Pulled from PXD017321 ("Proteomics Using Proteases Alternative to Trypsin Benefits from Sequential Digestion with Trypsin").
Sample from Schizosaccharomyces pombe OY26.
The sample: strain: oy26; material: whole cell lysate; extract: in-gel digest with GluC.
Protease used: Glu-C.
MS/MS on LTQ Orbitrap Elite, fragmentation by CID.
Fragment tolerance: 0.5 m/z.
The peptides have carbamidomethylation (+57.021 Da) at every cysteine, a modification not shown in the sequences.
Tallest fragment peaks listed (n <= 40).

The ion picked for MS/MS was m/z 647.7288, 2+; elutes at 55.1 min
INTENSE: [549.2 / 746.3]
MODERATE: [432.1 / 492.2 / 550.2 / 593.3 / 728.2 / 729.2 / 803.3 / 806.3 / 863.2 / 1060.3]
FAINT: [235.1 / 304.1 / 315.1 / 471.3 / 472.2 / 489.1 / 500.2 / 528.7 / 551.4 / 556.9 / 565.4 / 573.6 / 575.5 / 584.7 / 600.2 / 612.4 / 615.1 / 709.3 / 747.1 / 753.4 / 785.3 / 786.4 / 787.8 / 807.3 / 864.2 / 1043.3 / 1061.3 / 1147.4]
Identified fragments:
m/z 235.1: y2
m/z 492.2: y4
m/z 549.2: y5
m/z 709.3: y6
m/z 806.3: y7
m/z 863.2: y8
m/z 304.1: b3
m/z 432.1: b4
m/z 489.1: b5
m/z 746.3: b7
m/z 803.3: b8
m/z 1060.3: b10
m/z 1147.4: b11
m/z 471.3: b5-H2O
m/z 728.2: b7-H2O
m/z 1043.3: b10-NH3
m/z 550.2: y5+i
m/z 747.1: b7+i
m/z 807.3: y7+i
m/z 864.2: y8+i
m/z 1061.3: b10+i
Candidate peptides:
1. MGDQGPCGPCSE 0.99
Molecular formula: C48H75N15O21S3
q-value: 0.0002
Protein: Alanine--tRNA ligase (ala1, O13914)
Residues: 183-194
Neutral mass: 1293.443 Da
Order taken from the database: M1-D3, P9-C10